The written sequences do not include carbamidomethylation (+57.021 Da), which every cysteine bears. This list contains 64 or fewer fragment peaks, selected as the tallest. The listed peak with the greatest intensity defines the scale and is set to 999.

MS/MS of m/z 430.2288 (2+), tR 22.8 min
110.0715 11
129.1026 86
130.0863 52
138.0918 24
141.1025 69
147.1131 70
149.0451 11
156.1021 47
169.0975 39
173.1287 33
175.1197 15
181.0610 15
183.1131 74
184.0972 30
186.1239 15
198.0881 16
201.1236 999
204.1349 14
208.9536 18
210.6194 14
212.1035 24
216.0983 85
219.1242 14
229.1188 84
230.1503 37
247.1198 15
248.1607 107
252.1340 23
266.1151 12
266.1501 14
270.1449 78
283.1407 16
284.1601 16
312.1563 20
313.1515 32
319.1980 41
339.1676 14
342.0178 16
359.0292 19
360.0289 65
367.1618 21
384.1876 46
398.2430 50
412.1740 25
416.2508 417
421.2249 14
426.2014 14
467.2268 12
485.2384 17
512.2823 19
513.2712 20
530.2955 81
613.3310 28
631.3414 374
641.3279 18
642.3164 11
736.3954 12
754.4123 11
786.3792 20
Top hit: DLTNPATK, 0.99
Modifications: none
Formula: C36H62N10O14
Calculated mass: 858.4447 Da
Precursor mass error: -1.9 ppm
Intensity explained: 82%
Bonds covered: 6 of 7
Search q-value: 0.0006
From protein: Stage II sporulation protein P (spoIIP, Q182F7)
Residues: 227-234
Organism: Clostridioides difficile
Peak annotations:
147.1131	y1 +K
248.1607	y2 +T
319.1980	y3 +A
416.2508	y4 +P
530.2955	y5 +N
631.3414	y6 +T
229.1188	b2 +DL
129.1026	y1-H2O
130.0863	y1-NH3
230.1503	y2-H2O
398.2430	y4-H2O
512.2823	y5-H2O
513.2712	y5-NH3
613.3310	y6-H2O
312.1563	b3-H2O
426.2014	b4-H2O
201.1236	a2
421.2249	precursor-H2O^2
141.1025	internal-PA-CO
169.0975	internal-PA
198.0881	internal-TN-H2O
212.1035	internal-NP
216.0983	internal-TN
252.1340	internal-PAT-H2O
270.1449	internal-PAT
283.1407	internal-NPA
313.1515	internal-TNP
384.1876	internal-TNPA

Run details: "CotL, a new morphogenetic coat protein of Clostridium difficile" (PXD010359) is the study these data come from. The sample was prepared from Clostridioides difficile 630. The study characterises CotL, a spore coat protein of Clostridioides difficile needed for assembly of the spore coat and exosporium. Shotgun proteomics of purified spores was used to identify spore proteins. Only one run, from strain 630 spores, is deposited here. Recorded for this sample: strain: 630; material: spores; extract: total spore proteins, urea 8 M. Proteins were cut into peptides with trypsin. Setup: Q Exactive HF, HCD.